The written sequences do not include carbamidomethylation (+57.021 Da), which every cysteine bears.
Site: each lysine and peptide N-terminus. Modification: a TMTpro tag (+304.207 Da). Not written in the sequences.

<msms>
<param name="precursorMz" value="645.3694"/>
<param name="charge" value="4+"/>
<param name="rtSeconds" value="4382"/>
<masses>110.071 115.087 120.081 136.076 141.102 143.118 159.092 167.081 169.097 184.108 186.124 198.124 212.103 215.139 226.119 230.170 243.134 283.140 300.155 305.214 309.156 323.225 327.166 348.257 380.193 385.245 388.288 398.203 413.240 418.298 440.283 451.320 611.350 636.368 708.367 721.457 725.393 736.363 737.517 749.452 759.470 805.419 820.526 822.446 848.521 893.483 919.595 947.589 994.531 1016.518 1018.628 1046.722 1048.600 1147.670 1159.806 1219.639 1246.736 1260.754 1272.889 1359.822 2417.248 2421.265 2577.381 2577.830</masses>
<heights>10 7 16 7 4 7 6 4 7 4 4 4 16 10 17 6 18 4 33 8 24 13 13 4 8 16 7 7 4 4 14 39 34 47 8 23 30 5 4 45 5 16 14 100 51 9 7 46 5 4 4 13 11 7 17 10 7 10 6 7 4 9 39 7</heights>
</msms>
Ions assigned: 451.320 is y1; 611.350 is y2; 725.393 is y3; 822.446 is y4; 893.483 is y5; 994.531 is y6; 1219.639 is y8; 418.298 is b1; 1048.600 is b7; 1260.754 is b9; 1359.822 is b10; 708.367 is y3-17; 805.419 is y4-17; 283.140 is int. APN; 300.155 is int. EGI; 309.156 is int. PQT-18; 327.166 is int. PQT; 398.203 is int. PQTA; 136.076 is imm Y; 305.214 is whole tag
Leading candidate: LEGIPAYIVVPQTAPNCK
Assignment confidence: near certain
Modifications: only the fixed ones; Theoretical neutral mass: 2577.4486 Da; Precursor mass error: -0.0 ppm; Cleavages seen: 10 of 17; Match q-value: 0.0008; From protein: Serine racemase (Srr, Q76EQ0); Observed mass: 2577.448 Da

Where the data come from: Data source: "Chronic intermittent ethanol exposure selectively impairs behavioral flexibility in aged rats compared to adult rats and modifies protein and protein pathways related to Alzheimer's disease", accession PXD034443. The sample is from Rattus norvegicus. Recorded for this sample: material: hippocampus; time: young adult (8 weeks old at start); tmt mix: ethanol gavage and water gavage rats; fraction: 13. Digestion of the proteins employed trypsin. Spectra were acquired on Q Exactive HF.